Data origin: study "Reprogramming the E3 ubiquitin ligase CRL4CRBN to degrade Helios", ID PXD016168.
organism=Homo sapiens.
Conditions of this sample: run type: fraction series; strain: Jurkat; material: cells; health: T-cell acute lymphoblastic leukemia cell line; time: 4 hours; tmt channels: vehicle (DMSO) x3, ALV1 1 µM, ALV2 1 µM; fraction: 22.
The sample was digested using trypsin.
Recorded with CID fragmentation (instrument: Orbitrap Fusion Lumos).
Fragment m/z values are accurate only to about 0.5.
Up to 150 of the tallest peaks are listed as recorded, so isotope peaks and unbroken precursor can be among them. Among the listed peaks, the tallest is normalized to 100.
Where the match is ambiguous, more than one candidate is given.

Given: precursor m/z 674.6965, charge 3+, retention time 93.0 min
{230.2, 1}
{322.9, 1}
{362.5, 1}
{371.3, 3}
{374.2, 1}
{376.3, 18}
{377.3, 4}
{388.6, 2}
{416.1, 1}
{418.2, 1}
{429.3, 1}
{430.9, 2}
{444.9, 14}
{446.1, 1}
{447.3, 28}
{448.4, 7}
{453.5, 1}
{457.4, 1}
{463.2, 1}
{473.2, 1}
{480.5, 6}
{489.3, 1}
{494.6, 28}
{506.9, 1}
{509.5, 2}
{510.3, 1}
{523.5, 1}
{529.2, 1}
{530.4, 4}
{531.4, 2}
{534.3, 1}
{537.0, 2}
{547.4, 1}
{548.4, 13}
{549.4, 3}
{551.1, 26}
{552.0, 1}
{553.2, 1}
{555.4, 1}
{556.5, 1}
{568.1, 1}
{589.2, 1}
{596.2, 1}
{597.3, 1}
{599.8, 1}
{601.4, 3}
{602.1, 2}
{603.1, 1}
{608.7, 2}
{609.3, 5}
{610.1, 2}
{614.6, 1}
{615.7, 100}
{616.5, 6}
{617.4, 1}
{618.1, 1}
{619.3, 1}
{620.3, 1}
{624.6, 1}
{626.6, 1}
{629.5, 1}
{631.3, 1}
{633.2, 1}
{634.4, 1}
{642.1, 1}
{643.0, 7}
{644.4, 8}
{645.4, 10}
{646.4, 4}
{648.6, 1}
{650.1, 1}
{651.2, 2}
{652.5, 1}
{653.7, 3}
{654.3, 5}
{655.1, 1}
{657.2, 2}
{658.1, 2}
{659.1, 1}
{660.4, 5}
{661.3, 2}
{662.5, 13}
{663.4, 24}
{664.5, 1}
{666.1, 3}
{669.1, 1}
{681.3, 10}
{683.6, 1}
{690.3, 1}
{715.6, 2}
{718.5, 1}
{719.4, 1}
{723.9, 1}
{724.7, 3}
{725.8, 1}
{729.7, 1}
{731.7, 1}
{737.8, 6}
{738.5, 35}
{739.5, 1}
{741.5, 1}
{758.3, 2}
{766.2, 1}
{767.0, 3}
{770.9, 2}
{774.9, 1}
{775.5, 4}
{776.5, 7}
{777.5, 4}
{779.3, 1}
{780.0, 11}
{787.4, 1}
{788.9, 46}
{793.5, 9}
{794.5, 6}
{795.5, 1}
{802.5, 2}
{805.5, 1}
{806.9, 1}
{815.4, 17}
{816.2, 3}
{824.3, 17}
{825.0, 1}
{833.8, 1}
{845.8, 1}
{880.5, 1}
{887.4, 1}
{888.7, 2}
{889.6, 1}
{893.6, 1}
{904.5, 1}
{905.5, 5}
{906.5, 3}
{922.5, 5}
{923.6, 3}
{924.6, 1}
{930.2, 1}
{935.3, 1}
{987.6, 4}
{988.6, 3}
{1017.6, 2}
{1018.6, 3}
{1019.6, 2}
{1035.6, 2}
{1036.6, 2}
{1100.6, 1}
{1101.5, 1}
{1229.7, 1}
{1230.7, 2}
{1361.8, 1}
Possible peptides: {"[+229.1629]-STHADFVLEMNTAK[+229.1629]": "very strong"}
Mods: a TMT 6/10/11-plex tag on the N-terminus and a TMT 6/10/11-plex tag on K14; Elemental formula: C83[13C]8H146N20[15N]2O27S; Calculated mass: 2021.0658 Da; Precursor mass error: +0.9 ppm; Intensity explained: 65%; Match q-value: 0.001; Species: Homo sapiens; Residues the ladder does not order: S1-D5
Fragment ions:
y(1)	376.3
y(2)	447.3
y(3)	548.4
y(4)	662.5
y(5)	793.5
y(6)	922.5
b(5)^2	371.3
b(6)^2	444.9
b(7)	987.6
b(7)^2	494.6
b(8)^2	551.1
b(9)^2	615.7
b(10)^2	681.3
b(11)^2	737.8
b(12)^2	788.9
b(13)^2	824.3
y(3)-H2O	530.4
y(4)-H2O	644.4
y(4)-NH3	645.4
y(5)-H2O	775.5
y(5)-NH3	776.5
y(6)-NH3	905.5
y(7)-NH3	1018.6
b(13)-H2O^2 or b(13)-NH3^2	815.4
y(1)+i	377.3
y(2)+i	448.4
y(3)+i	549.4
y(4)-NH3+i	646.4
y(5)-NH3+i	777.5
y(5)+i	794.5
y(6)-NH3+i	906.5
y(6)+i	923.6
y(7)-NH3+i	1019.6